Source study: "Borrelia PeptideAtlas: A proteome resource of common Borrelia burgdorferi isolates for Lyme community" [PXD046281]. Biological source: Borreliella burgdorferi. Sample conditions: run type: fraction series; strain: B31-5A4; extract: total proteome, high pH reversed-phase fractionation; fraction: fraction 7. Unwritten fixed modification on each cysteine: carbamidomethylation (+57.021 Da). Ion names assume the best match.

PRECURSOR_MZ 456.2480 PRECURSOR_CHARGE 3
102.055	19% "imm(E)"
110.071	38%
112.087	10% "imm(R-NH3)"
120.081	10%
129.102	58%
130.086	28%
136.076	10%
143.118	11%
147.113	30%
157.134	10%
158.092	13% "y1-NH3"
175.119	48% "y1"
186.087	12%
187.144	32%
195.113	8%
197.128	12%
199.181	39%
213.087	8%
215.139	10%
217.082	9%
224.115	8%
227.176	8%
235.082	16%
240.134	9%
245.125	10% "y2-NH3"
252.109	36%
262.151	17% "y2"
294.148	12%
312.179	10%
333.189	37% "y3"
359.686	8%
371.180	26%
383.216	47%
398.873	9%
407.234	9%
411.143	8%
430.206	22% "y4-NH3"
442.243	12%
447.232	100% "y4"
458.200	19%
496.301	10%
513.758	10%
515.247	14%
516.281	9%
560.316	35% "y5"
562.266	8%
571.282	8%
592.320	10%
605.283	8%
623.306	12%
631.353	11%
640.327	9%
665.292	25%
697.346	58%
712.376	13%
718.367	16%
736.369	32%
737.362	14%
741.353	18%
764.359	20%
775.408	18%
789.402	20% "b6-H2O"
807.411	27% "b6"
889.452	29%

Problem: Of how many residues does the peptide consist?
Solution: Its length is 11 residues.

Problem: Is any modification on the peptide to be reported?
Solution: Yes, the peptide has phosphorylation on S2.

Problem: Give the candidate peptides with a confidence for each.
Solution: LS[Phospho]RLEKINASR
Confidence in the match: 99%